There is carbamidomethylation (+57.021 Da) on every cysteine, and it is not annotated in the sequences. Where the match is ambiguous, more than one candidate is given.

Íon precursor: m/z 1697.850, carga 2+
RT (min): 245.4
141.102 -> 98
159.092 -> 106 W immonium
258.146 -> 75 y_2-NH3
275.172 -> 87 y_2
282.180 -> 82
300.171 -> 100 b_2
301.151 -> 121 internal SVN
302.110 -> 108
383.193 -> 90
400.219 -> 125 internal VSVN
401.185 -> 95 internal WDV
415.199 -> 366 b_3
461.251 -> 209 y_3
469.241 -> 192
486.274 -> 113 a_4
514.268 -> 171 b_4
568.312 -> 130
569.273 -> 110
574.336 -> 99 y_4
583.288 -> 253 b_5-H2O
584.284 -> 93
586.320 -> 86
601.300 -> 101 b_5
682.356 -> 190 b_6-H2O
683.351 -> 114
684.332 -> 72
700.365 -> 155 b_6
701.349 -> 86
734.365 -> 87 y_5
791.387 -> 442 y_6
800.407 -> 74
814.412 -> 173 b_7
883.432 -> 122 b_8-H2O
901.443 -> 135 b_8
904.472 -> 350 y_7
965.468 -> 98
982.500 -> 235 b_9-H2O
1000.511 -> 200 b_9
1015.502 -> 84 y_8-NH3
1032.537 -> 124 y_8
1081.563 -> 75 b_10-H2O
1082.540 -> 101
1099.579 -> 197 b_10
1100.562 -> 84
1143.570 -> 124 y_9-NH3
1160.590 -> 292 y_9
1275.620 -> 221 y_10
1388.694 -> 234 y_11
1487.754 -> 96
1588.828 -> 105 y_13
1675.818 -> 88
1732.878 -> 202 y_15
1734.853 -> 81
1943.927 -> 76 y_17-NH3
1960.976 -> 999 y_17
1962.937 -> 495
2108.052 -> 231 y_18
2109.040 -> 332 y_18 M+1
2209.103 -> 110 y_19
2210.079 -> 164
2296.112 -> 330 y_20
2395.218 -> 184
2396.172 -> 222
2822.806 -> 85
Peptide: IWDVSVNSVVSTFPMGSTVLDQQLGCLWQK (prob. 99%)
Mods: only the fixed ones
Calculated monoisotopic mass: 3393.6737 Da
Matched intensity: 72%
Bonds covered: 24 of 29
From protein: WD repeat-containing protein 1 (WDR1, O75083)
Protein positions: 260-289
Organism: Homo sapiens
Neutral mass: 3393.685 Da

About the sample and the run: The sample is from Homo sapiens. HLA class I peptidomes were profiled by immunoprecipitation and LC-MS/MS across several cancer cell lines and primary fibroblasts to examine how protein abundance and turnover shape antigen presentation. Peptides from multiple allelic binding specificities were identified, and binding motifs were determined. Conditions of this sample: material: cells; extract: HLA class I bound peptides (immunoprecipitation); fraction: SCX fraction 3. Fragmentation | HCD.